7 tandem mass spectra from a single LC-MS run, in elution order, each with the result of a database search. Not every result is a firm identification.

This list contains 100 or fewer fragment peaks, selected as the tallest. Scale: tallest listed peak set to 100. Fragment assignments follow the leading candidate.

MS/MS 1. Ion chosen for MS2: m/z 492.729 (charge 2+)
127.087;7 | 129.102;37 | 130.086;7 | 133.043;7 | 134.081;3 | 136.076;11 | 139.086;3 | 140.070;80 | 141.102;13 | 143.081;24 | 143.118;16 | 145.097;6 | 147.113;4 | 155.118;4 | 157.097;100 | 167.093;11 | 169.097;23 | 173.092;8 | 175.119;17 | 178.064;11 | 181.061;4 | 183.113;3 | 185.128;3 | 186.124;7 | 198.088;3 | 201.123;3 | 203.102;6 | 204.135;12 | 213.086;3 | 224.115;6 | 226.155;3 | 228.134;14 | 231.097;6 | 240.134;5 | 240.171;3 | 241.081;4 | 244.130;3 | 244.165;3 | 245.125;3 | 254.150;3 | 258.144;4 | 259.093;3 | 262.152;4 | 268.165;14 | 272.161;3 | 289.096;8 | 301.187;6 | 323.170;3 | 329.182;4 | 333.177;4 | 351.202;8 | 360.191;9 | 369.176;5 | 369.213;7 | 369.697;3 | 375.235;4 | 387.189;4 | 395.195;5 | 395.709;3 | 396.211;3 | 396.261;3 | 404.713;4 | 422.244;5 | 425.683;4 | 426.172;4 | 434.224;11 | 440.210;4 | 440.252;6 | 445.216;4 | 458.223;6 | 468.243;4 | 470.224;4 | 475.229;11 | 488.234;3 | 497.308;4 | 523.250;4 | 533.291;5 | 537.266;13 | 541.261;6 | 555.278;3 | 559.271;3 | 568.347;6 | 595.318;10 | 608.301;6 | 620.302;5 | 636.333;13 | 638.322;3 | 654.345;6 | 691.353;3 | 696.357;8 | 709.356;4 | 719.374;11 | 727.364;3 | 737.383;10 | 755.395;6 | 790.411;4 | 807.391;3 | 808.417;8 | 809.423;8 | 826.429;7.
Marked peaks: y1 +K at 147.113; y2 +E(+57.02) at 333.177; y3 +T at 434.224; y4 +V at 533.291; y5 +Y at 696.357; b2 +C(+57.02)Q at 289.096; y1-H2O at 129.102; y1-NH3 at 130.086; y4-H2O²⁺ at 258.144; y6-NH3 at 807.391; a1 at 133.043; imm Y at 136.076
Best candidate: C(+57.02)QYVTE(+57.02)K (possible)

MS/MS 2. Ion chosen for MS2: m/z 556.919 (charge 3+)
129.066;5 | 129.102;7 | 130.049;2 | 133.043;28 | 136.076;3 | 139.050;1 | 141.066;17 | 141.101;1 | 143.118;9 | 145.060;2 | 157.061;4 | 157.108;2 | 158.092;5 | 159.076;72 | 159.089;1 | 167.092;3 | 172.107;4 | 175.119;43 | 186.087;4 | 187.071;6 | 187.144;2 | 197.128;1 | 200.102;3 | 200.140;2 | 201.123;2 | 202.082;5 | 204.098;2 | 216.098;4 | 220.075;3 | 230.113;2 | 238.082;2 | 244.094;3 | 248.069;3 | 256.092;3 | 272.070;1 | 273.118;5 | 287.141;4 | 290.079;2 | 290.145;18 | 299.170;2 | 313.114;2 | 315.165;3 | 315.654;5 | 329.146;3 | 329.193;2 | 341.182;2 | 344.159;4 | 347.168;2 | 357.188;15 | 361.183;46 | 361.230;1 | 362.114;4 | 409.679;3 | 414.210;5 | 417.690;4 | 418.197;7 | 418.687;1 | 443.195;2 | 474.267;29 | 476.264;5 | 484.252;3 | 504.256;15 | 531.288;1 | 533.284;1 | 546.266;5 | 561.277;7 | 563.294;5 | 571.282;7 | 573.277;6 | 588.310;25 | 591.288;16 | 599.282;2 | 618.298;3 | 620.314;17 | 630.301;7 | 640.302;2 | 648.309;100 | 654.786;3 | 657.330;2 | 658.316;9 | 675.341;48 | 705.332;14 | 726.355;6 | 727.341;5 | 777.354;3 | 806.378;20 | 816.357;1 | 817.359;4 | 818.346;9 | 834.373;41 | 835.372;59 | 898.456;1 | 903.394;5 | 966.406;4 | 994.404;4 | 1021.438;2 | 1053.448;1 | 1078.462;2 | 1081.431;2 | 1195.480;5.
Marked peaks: y1 +R at 175.119; y2 +D at 290.145; y3 +A at 361.183; y4 +L at 474.267; y5 +N at 588.310; y6 +S at 675.341; y7 +C(+57.02) at 835.372; y8 +E(+57.02) at 1021.438; y9 +G at 1078.462; b3 +RAE at 357.188; b4 +F at 504.256; b5 +S at 591.288; b6 +G at 648.309; b7 +E(+57.02) at 834.373; b7²⁺ at 417.690; b8 +C(+57.02) at 994.404; b9 +S at 1081.431; b10 +N at 1195.480; b11²⁺ +L at 654.786; y1-H2O at 157.108; y1-NH3 at 158.092; y2-NH3 at 273.118; y3-NH3 at 344.159; y5-NH3 at 571.282; y6-H2O at 657.330; y6-NH3 at 658.316; y7-NH3 at 818.346; y7-NH3²⁺ at 409.679; b5-H2O at 573.277; b5-H2O²⁺ at 287.141; b6-H2O at 630.301; b6-H2O²⁺ at 315.654; b7-H2O at 816.357; a3 at 329.193; a4 at 476.264; a5 at 563.294; a6 at 620.314; a7 at 806.378; a8 at 966.406; a9 at 1053.448; internal SG at 145.060; internal AD-CO at 159.076; internal AD at 187.071; internal SN at 202.082; internal GE(+57.02)-CO at 216.098; internal C(+57.02)S-CO at 220.075; internal GE(+57.02) at 244.094; internal C(+57.02)S at 248.069; internal NLA at 299.170; internal SNL at 315.165; internal C(+57.02)SN at 362.114; imm C(cam) at 133.043
Best candidate: RAEFSGE(+57.02)C(+57.02)SNLADR (likely)

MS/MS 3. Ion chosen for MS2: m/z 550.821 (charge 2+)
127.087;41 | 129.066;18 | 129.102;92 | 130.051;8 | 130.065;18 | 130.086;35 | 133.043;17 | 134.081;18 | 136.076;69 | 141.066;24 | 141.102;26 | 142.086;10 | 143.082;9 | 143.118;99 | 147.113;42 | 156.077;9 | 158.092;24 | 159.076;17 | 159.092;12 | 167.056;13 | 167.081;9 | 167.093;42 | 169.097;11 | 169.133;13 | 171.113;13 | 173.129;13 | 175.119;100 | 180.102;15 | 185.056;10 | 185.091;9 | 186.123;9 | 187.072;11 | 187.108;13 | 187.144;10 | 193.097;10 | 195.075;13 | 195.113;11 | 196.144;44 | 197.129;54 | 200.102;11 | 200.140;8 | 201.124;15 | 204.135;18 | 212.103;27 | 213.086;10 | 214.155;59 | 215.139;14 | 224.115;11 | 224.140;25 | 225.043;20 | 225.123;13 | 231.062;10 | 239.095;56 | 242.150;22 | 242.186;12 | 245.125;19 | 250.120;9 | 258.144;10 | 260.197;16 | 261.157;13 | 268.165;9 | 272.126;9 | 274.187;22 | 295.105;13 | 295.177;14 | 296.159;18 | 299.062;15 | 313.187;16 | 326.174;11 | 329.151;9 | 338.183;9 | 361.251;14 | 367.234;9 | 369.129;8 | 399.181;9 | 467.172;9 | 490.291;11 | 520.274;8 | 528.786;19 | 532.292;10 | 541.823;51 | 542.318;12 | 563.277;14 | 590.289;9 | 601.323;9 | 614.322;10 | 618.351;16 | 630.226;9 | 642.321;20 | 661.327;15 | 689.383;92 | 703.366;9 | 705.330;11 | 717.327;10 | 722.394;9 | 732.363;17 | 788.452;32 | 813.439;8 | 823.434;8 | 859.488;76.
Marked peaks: y1 +K at 147.113; y2 +L at 260.197; y4 +Q(+0.98)T at 490.291; y5 +Q at 618.351; y6 +A at 689.383; y7 +V at 788.452; y8 +A at 859.488; b2 +QL at 242.150; b3 +A at 313.187; y1-H2O at 129.102; y1-NH3 at 130.086; y2-H2O at 242.186; y5-NH3 at 601.323; b2-H2O at 224.140; b2-NH3 at 225.123; b3-H2O at 295.177; b3-NH3 at 296.159; b8-H2O at 823.434; a2 at 214.155
Best candidate: QLAVAQQ(+0.98)TLK (probable); alternatively QLAVAQ(+0.98)QTLK (unlikely)
Localization is not certain.
Mods: deamidation on Q7; Backbone bonds with an ion: 7 of 9; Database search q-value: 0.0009; Protein's organism: Homo sapiens

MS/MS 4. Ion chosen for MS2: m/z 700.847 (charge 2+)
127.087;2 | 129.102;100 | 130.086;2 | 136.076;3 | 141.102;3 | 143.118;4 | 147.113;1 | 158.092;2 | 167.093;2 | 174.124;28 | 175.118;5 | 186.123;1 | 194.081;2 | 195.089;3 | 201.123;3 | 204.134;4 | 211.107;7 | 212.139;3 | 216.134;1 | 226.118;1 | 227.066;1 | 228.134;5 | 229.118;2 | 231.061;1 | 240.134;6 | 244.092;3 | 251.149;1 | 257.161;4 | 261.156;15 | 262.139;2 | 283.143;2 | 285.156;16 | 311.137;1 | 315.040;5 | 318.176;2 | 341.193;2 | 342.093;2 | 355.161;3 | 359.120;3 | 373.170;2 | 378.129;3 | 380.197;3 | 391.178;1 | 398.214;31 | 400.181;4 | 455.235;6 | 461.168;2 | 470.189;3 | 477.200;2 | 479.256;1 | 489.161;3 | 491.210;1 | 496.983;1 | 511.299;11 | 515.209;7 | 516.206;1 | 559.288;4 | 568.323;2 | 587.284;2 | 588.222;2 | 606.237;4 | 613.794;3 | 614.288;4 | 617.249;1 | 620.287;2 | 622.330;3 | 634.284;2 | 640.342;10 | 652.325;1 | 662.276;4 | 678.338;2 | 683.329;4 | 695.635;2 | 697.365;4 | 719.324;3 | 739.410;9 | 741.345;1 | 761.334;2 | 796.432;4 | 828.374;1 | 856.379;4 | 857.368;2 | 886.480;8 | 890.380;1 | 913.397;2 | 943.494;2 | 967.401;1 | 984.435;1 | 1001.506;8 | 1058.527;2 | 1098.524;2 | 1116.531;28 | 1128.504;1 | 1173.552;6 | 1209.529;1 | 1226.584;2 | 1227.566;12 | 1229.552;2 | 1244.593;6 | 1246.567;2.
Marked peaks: y1 +K at 147.113; y2 +N at 261.156; y3 +H at 398.214; y4 +L at 511.299; y5 +E at 640.342; y6 +V at 739.410; b5 at 662.276; y1-H2O at 129.102; y1-NH3 at 130.086; y5-H2O at 622.330; a5 at 634.284
Best candidate: (+57.02)-TM(+15.99)ENLVELHNK (likely)

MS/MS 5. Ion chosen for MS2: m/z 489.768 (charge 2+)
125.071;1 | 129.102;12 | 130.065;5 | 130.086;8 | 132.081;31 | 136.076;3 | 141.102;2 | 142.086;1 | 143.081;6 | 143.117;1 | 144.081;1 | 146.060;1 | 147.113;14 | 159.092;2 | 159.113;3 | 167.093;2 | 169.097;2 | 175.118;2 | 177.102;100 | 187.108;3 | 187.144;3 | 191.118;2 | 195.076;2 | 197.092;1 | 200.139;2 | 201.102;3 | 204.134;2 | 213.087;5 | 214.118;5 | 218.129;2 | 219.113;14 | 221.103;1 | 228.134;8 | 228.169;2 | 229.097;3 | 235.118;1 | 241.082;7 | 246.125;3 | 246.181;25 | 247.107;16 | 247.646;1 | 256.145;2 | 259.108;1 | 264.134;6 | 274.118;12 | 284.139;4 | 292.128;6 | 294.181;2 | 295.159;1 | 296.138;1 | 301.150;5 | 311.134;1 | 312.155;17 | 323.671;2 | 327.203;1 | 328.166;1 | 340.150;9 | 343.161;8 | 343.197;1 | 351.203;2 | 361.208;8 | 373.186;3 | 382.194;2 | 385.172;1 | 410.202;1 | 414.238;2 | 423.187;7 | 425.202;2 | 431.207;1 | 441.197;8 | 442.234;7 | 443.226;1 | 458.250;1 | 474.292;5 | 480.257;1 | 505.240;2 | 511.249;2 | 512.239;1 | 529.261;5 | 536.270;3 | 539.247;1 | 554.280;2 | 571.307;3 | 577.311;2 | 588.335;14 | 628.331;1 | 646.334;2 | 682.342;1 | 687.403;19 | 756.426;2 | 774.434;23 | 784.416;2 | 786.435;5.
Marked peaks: y1 +K at 147.113; y2 +V at 246.181; y3 +D at 361.208; y4 +L at 474.292; y5 +N at 588.335; y6 +V at 687.403; y7 +S at 774.434; b2 +(+57.02)-FS at 292.128; b4 +VN at 505.240; y1-H2O at 129.102; y1-NH3 at 130.086; y2-H2O at 228.169; y3-H2O at 343.197; y5-NH3 at 571.307; y7-H2O at 756.426; b2-H2O at 274.118; b3-H2O at 373.186; a1 at 177.102; a2 at 264.134; internal SV-CO at 159.113; internal SV-H2O at 169.097; internal SV at 187.108; internal NL-CO at 200.139; internal VN at 214.118; internal NL at 228.134; internal SVN at 301.150; internal VNL at 327.203; internal NLD at 343.161; internal SVNL at 414.238
Best candidate: (+57.02)-FSVNLDVK (probable)
Mods: carbamidomethylation on the N-terminus; Backbone bonds with an ion: 7 of 7; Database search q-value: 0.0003; Protein's organism: Homo sapiens

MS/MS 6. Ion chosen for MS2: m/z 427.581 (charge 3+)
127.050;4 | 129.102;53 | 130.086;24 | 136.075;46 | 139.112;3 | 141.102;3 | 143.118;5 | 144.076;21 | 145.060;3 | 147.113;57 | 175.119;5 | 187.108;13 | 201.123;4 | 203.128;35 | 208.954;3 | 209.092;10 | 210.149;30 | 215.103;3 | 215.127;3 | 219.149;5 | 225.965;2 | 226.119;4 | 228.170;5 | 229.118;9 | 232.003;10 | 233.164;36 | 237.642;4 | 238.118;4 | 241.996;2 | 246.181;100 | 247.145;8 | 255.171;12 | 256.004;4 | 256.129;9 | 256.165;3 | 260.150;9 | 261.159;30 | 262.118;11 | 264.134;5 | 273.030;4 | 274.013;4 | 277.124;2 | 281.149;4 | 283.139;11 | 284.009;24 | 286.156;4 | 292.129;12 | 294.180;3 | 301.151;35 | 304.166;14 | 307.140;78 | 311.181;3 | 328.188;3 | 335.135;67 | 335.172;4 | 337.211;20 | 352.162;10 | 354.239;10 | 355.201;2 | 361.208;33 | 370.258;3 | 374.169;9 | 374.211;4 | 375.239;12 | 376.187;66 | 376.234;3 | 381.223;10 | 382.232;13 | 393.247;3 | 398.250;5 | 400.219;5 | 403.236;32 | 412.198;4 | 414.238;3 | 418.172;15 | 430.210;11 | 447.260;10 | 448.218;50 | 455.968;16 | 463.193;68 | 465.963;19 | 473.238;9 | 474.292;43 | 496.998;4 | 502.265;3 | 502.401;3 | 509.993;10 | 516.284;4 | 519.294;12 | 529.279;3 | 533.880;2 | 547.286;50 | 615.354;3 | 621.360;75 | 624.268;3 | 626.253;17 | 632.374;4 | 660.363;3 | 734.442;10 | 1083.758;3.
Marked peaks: y1 +K at 147.113; y2 +V at 246.181; y3 +D at 361.208; y4 +L at 474.292; y5 +F at 621.360; y5²⁺ at 311.181; y6 +I at 734.442; b2 +(+57.02)-DK at 301.151; b3 +F at 448.218; b4 +V at 547.286; y1-H2O at 129.102; y1-NH3 at 130.086; y2-H2O at 228.170; b2-H2O at 283.139; b3-H2O at 430.210; b4-H2O at 529.279; a1 at 145.060; a4 at 519.294; internal LDV at 328.188; internal KFV at 375.239; internal FLD at 376.187
Best candidate: (+57.02)-DKFVIFLDVK (likely)

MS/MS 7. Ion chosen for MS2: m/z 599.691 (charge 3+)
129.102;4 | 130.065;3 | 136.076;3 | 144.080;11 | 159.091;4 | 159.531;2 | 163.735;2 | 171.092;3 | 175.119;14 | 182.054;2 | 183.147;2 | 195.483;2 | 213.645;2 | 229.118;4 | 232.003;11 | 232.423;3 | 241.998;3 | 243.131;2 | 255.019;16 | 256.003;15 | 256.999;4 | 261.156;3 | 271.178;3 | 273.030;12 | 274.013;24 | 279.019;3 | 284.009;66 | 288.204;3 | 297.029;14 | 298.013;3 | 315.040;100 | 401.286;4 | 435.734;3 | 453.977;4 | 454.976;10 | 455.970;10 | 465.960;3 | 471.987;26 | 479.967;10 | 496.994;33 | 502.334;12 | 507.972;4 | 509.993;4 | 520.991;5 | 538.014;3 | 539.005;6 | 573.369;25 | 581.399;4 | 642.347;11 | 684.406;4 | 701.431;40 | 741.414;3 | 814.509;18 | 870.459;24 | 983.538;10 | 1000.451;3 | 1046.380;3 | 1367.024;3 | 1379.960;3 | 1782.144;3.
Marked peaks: y1 +R at 175.119; y2 +I at 288.204; y3 +I at 401.286; y4 +T at 502.334; y5 +A at 573.369; y6 +Q at 701.431; y7 +I at 814.509; b5 at 642.347; b6 +V at 741.414; b7 +E at 870.459; b7²⁺ at 435.734; b8 +I at 983.538; y2-NH3 at 271.178; y6-NH3 at 684.406
Best candidate: KE(+57.02)VEVVEIIQATIIR (unlikely); alternatively KEVE(+57.02)VVEIIQATIIR (unlikely); alternatively (+57.02)-KEVEVVEIIQATIIR (unlikely)
Localization is not certain.

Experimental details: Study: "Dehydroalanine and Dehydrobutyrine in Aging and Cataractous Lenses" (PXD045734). The sample comes from Homo sapiens. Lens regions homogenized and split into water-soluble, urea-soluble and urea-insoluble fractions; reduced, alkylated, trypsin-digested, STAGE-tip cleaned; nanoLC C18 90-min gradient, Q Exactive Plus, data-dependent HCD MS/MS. Experimental condition: material: lens fiber cells; extract: urea-insoluble fraction; lens region: cortex. Digested with trypsin. Fragmentation was done with HCD.